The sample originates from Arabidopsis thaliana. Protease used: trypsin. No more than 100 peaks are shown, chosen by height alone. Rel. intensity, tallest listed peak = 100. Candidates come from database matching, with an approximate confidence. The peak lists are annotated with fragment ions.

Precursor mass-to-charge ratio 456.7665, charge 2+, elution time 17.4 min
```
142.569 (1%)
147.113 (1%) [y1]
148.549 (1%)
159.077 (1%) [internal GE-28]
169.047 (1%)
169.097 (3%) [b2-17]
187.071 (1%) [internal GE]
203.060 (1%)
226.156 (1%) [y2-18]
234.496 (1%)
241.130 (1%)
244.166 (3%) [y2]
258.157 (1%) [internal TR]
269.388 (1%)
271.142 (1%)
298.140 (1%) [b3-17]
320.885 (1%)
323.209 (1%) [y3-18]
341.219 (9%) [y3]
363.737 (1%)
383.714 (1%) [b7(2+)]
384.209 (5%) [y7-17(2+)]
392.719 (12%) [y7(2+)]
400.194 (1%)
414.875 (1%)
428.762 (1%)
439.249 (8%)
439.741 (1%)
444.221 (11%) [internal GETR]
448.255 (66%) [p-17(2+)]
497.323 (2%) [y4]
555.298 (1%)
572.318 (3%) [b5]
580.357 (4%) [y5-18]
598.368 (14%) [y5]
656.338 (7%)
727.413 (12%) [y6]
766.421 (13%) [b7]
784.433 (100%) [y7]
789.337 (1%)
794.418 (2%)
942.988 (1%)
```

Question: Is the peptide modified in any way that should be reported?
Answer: No, none to report.

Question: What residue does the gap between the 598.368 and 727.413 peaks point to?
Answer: For a gap of 129.045, the match is glutamate (E), with residue mass 129.043.

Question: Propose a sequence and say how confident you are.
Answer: KGETRPPK
P(correct): 99%

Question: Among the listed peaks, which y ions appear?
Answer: y1, y2, y3, y4, y5, y6 and y7.

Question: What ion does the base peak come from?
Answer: The annotation at m/z 784.433 is y7, which stands for the last 7 residues (GETRPPK), charge 1+.

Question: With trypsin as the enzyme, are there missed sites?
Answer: Number missed: 1, directly after K1.

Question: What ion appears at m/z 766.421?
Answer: Identity of m/z 766.421: b7 - the first 7 residues (KGETRPP), charge 1+.